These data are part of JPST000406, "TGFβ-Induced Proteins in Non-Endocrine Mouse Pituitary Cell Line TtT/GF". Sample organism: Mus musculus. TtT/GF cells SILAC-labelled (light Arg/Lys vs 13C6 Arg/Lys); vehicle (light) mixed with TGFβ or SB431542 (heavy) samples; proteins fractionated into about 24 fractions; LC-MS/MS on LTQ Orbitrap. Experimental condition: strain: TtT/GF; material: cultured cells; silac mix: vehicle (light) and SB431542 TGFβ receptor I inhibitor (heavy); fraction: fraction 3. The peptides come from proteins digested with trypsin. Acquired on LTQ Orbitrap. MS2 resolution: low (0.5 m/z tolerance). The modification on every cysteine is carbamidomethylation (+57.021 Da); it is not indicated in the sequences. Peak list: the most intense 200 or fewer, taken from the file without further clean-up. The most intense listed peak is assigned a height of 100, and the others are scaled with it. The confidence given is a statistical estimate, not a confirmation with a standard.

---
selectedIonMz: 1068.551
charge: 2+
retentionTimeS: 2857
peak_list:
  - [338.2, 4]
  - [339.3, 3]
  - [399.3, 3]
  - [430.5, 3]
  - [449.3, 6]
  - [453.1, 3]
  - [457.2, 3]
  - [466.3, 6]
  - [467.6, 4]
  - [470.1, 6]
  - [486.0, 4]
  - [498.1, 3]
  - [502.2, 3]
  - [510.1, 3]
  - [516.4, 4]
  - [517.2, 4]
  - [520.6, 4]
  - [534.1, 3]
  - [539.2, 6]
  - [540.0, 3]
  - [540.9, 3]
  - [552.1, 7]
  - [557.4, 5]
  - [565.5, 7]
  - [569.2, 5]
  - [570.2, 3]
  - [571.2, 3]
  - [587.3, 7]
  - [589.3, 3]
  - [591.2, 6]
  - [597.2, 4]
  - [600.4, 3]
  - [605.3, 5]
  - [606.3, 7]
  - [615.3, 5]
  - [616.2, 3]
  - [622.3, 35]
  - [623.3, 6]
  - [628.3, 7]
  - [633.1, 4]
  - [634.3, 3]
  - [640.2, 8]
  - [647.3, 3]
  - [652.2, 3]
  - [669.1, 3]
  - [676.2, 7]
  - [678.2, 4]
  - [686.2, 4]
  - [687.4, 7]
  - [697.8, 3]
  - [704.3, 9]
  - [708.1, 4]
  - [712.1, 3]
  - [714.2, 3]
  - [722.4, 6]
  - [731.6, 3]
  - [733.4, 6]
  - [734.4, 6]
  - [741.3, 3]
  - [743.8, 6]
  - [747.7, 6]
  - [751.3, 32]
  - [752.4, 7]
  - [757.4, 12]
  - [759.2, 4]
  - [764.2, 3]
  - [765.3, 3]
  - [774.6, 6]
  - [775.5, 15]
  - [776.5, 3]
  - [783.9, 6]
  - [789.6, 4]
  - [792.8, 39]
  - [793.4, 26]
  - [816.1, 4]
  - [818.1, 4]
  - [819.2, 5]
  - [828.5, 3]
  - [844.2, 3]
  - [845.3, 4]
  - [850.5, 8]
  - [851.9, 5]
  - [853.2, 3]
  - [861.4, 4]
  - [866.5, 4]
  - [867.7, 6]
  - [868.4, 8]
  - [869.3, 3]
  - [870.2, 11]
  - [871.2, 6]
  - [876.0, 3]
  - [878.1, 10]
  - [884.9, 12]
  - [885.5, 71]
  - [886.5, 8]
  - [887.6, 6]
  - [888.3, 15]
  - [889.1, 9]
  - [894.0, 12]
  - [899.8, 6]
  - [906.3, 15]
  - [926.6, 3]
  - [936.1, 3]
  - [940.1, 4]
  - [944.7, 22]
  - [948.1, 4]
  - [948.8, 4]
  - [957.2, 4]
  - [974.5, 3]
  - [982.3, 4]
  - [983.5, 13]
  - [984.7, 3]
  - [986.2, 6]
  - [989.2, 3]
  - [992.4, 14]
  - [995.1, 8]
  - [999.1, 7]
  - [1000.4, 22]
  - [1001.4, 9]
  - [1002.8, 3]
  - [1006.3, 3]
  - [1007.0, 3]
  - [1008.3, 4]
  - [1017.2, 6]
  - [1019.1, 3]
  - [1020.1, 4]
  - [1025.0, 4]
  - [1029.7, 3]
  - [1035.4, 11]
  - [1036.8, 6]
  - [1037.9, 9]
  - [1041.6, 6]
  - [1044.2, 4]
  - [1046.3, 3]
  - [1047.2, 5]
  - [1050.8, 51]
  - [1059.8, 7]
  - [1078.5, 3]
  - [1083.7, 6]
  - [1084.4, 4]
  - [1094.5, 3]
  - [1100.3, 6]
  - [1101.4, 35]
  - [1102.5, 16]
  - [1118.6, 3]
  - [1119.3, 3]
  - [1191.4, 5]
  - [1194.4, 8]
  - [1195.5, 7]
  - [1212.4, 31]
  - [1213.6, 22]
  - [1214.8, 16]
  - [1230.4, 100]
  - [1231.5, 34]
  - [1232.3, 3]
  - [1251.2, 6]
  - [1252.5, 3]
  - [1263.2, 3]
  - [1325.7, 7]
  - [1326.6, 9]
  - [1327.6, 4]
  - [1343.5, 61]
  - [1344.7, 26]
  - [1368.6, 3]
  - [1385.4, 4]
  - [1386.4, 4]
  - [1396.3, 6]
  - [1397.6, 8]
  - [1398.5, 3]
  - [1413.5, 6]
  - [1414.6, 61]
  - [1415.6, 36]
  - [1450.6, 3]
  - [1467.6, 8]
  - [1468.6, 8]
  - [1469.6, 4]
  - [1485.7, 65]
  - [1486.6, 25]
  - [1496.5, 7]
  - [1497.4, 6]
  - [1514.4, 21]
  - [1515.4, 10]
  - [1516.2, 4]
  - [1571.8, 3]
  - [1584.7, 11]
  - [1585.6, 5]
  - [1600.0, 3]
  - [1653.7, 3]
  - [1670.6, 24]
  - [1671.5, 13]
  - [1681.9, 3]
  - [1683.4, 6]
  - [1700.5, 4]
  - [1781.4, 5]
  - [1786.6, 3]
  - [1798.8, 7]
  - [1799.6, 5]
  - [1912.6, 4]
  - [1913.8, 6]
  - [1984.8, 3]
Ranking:
1. FTTSDVAAIETDK[Label:13C(6)]EGVQNAK[Label:13C(6)]: 99%
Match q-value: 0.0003 | Residues whose order the peaks leave open: F1-T2, N18-A19
Fragment assignments: 338.2 y3; 534.1 b5-H2O; 552.1 b5; 622.3 y6; 704.3 b7-H2O; 751.3 y7; 752.4 y7 isotope; 792.8 y15^2+; 793.4 b8; 850.5 y16^2+; 884.9 y17-H2O^2+; 885.5 y8; 886.5 y8 isotope; 888.3 b9-H2O; 894.0 y17^2+; 906.3 b9; 944.7 y18^2+; 983.5 y9-NH3 or b19-H2O^2+; 992.4 b19^2+; 1000.4 y9; 1001.4 y9 isotope; 1035.4 b10; 1101.4 y10; 1102.5 y10 isotope; 1230.4 y11; 1231.5 y11 isotope; 1325.7 y12-H2O; 1326.6 y12-NH3; 1327.6 y12-NH3 isotope; 1343.5 y12; 1368.6 b13-NH3; 1414.6 y13; 1415.6 y13 isotope; 1467.6 y14-H2O; 1485.7 y14; 1486.6 y14 isotope; 1514.4 b14; 1515.4 b14 isotope; 1571.8 b15; 1584.7 y15; 1585.6 y15 isotope; 1653.7 b16-NH3; 1670.6 b16; 1671.5 b16 isotope; 1681.9 y16-H2O; 1798.8 b17; 1799.6 b17 isotope